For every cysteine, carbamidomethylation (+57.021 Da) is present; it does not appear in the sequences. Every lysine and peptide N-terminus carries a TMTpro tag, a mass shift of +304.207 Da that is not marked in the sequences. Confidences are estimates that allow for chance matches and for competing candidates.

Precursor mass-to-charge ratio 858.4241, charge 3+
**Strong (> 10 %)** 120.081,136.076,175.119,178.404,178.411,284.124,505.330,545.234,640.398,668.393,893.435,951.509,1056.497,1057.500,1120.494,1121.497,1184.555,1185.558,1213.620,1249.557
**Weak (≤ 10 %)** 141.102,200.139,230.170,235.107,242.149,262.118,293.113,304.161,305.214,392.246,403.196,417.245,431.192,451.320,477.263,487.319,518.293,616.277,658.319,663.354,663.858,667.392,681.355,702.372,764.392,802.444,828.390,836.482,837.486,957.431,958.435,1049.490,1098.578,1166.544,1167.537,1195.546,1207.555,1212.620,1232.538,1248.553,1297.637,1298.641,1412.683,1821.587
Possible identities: {"SLYPADFNIQYEM(+15.99)YTIER": "very strong, 99%"}
PTMs: oxidation on M13 | Calculated mass: 2572.2480 Da | Mass error: +0.9 ppm | Explained intensity: 78% | Protein match: Integrator complex subunit 10 (INTS10, Q9NVR2) | Location: 34-51 | Neutral mass: 2572.250 Da | Order not fixed by the main ion series: P4-A5
Annotation:
ion	m/z
imm(F)	120.081
imm(Y)	136.076
y1	175.119
int(IQ)	242.149
int(FN)	262.118
int(PAD)	284.124
int(YE)	293.113
y2	304.161
tag ion	305.214
b1	392.246
y3	417.245
int(PADF)	431.192
b2-H2O	487.319
b2	505.330
y4	518.293
int(PADFN)	545.234
a3	640.398
int(PADFNI)	658.319
b3	668.393
y5	681.355
y6-CH4SO	764.392
y6	828.390
b5	836.482
b5 M+1	837.486
y7-CH4SO	893.435
b6	951.509
y7	957.431
y7 M+1	958.435
y8-CH4SO	1056.497
y8-CH4SO M+1	1057.500
b7	1098.578
y8	1120.494
y8 M+1	1121.497
y9-CH4SO	1184.555
y9-CH4SO M+1	1185.558
b8	1212.620
b8 M+1	1213.620
y9	1248.553
y9 M+1	1249.557
y10-CH4SO	1297.637
y10-CH4SO M+1	1298.641

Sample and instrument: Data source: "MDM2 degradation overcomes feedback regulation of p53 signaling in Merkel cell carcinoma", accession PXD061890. This one is from Homo sapiens. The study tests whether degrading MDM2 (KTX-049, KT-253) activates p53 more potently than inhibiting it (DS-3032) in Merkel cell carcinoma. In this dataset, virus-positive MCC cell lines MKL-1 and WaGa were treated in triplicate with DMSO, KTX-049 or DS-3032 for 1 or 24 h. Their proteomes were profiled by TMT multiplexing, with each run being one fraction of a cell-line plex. The enzyme used for digestion was trypsin. The peptide ions were fragmented by HCD; the mass spectrometer was Orbitrap Fusion Lumos.